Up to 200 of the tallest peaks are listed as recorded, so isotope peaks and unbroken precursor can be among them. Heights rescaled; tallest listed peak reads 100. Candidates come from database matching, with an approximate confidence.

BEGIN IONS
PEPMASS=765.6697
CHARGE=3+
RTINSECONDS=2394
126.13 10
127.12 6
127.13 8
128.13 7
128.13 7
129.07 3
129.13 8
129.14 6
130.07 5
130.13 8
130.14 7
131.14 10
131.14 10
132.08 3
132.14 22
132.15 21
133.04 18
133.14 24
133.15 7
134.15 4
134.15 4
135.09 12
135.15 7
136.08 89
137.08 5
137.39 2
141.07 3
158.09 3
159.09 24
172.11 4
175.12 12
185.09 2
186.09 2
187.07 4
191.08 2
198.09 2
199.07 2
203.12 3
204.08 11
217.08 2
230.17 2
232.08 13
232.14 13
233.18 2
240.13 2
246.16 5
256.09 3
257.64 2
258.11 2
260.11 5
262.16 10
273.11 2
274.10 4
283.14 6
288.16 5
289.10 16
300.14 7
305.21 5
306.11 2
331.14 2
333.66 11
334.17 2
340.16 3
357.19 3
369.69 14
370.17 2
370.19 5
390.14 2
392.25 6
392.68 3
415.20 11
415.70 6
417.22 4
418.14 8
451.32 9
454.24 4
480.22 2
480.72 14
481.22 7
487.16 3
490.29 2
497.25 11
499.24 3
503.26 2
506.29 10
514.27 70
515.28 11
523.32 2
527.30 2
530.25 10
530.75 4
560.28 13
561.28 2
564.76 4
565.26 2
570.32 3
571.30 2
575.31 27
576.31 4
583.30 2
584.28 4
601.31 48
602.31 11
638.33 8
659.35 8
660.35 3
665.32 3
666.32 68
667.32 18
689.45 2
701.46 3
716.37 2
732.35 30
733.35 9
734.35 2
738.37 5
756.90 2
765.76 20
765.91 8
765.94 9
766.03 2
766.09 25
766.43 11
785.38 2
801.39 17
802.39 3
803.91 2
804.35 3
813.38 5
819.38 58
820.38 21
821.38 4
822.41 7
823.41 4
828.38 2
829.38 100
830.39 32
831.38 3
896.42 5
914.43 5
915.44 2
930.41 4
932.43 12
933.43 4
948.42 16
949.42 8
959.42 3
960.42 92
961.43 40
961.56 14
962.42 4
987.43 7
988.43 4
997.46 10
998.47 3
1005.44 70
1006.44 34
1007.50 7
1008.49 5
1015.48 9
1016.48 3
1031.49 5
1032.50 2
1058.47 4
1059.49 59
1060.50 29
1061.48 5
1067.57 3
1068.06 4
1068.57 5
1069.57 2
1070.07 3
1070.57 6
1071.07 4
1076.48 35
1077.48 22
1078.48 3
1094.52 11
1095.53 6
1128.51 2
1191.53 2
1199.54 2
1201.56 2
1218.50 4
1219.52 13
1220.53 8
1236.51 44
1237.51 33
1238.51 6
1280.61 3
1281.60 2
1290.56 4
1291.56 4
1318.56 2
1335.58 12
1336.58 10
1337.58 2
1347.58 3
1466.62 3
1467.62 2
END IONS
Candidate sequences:
- (tmtpro)-SNC(cam)YMVC(cam)AGESMSPGQGR (confidence 99%)
Elemental formula: C85[13C]7H148N26[15N]2O32S4; Monoisotopic mass: 2293.9873 Da; Matched intensity: 75%; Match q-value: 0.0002; Organism: Mus musculus; Stretches of unproven order: G15-Q16
Ion assignments: 175.12 y1, 232.14 y2, 417.22 y4, 514.27 y5, 257.64 y5++, 601.31 y6, 732.35 y7, 819.38 y8, 948.42 y9, 1005.44 y10, 1076.48 y11, 1236.51 y12, 1335.58 y13, 1466.62 y14, 392.25 b1, 506.29 b2, 666.32 b3, 829.38 b4, 960.42 b5, 1059.49 b6, 1219.52 b7, 1290.56 b8, 1347.58 b9, 158.09 y1-NH3, 497.25 y5-NH3, 583.30 y6-H2O, 584.28 y6-NH3, 930.41 y9-H2O, 987.43 y10-H2O, 1058.47 y11-H2O, 1218.50 y12-H2O, 638.33 a3, 801.39 a4, 932.43 a5, 1031.49 a6, 1191.53 a7, 129.07 internal AG, 185.09 internal SP, 186.09 internal GQ, 187.07 internal GE, 199.07 internal ES-H2O, 204.08 internal C(cam)A-CO, 217.08 internal ES, 232.08 internal C(cam)A, 256.09 internal GES-H2O, 258.11 internal AGE, 260.11 internal VC(cam), 274.10 internal GES, 283.14 internal PGQ, 289.10 internal C(cam)AG, 306.11 internal SMS, 331.14 internal VC(cam)A, 340.16 internal PGQG, 370.17 internal SPGQ, 418.14 internal C(cam)AGE, 133.04 imm. C(cam), 136.08 imm. Y, 305.21 cleaved tag, 126.13 tag reporter, 127.12 tag reporter, 127.13 tag reporter, 128.13 tag reporter, 128.13 tag reporter, 129.13 tag reporter, 129.14 tag reporter, 130.13 tag reporter, 130.14 tag reporter, 131.14 tag reporter, 131.14 tag reporter, 132.14 tag reporter, 132.15 tag reporter, 133.14 tag reporter, 133.15 tag reporter, 134.15 tag reporter, 134.15 tag reporter, 135.15 tag reporter, 137.08 imm. Y M+1, 515.28 y5 M+1, 602.31 y6 M+1, 667.32 b3 M+1, 733.35 y7 M+1, 802.39 a4 M+1, 820.38 y8 M+1, 821.38 y8 M+2, 830.39 b4 M+1, 831.38 b4 M+2, 933.43 a5 M+1, 949.42 y9 M+1, 961.43 b5 M+1, 962.42 b5 M+2, 988.43 y10-H2O M+1, 1006.44 y10 M+1, 1032.50 a6 M+1, 1060.50 b6 M+1, 1077.48 y11 M+1, 1078.48 y11 M+2, 1220.53 b7 M+1, 1237.51 y12 M+1, 1238.51 y12 M+2, 1291.56 b8 M+1, 1336.58 y13 M+1, 1337.58 y13 M+2, 1467.62 y14 M+1

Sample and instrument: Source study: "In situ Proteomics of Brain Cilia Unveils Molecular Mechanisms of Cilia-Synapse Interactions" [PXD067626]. The sample was prepared from Mus musculus. Sample conditions: extract: streptavidin-enriched biotinylated proteins; fraction: fraction 5. The proteins underwent trypsin digestion. The experiment used HCD for fragmentation.